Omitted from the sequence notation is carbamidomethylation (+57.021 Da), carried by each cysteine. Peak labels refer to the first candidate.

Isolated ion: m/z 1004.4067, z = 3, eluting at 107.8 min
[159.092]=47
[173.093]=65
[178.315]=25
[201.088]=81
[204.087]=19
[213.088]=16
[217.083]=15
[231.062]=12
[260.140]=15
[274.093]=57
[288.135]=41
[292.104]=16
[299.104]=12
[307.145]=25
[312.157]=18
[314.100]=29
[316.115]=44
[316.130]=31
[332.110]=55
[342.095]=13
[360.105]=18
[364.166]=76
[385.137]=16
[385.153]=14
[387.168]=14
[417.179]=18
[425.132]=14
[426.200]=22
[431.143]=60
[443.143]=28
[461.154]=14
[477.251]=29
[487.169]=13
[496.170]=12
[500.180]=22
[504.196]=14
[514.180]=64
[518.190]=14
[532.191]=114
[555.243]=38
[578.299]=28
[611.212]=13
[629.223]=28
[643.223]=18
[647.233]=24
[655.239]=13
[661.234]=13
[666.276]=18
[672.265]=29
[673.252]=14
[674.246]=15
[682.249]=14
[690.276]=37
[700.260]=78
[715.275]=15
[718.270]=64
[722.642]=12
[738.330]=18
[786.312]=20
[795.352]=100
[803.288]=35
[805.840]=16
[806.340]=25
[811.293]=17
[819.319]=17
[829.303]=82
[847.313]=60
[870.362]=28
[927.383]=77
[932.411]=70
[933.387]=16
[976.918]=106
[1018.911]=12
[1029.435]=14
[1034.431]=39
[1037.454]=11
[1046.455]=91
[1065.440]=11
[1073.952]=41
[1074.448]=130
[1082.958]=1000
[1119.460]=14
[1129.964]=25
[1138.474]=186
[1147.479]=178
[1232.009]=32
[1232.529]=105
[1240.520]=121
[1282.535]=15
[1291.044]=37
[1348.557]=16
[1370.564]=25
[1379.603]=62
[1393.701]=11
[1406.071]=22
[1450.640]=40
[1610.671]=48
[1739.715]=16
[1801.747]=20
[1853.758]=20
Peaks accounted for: [(159.092, "W immonium"), (173.093, "a2+"), (201.088, "b2+"), (213.088, "internal PD"), (217.083, "internal DT"), (231.062, "internal DD"), (260.140, "internal TW-CO"), (288.135, "internal TW"), (307.145, "y2+"), (312.157, "internal PDV"), (314.100, "internal DDT-H2O"), (316.115, "b3+"), (316.130, "internal WE"), (332.110, "internal DDT"), (342.095, "internal EDD-H2O"), (360.105, "internal EDD"), (364.166, "y3+"), (417.179, "internal TWE"), (426.200, "internal PDVN"), (431.143, "b4+"), (461.154, "internal EDDT"), (477.251, "y4+"), (504.196, "a5+"), (514.180, "b5-H2O+"), (518.190, "internal DDTW"), (532.191, "b5+"), (555.243, "internal PDVNE"), (578.299, "y5+"), (690.276, "a6+"), (700.260, "b6-H2O+"), (715.275, "internal PDVNEC"), (718.270, "b6+"), (738.330, "y6+"), (795.352, "y7+"), (805.840, "y13++"), (806.340, "y13++ 13C"), (819.319, "a7+"), (829.303, "b7-H2O+"), (847.313, "b7+"), (870.362, "y14++"), (927.383, "y15++"), (932.411, "y8+"), (976.918, "y16++"), (1029.435, "y9-NH3+"), (1034.431, "y17++"), (1046.455, "y9+"), (1073.952, "y18-H2O++"), (1074.448, "y18-NH3++"), (1082.958, "y18++"), (1138.474, "y19-H2O++"), (1147.479, "y19++"), (1232.009, "y20-NH3++"), (1232.529, "y10+"), (1240.520, "y20++"), (1282.535, "y21-NH3++"), (1291.044, "y21++"), (1348.557, "y22++"), (1379.603, "y11+"), (1406.071, "y23++"), (1450.640, "y12+"), (1610.671, "y13+"), (1739.715, "y14+"), (1853.758, "y15+")]
Peptide: AEDDTWEPDVNECAFWNHGCTLGCK - 0.99
Chemical formula: C127H179N35O45S3
Theoretical neutral mass: 3010.1956 Da
Error: +0.9 ppm
Bonds covered: 22 of 24
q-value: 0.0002
Protein: Isoform 2 of Pro-epidermal growth factor (EGF, P01133-2)
Taxon: Homo sapiens
Neutral mass: 3010.198 Da

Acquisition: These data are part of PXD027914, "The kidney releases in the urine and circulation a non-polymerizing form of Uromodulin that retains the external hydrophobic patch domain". Organism(s): Homo sapiens. The peptides come from proteins digested with trypsin. Fragment ions were generated by HCD.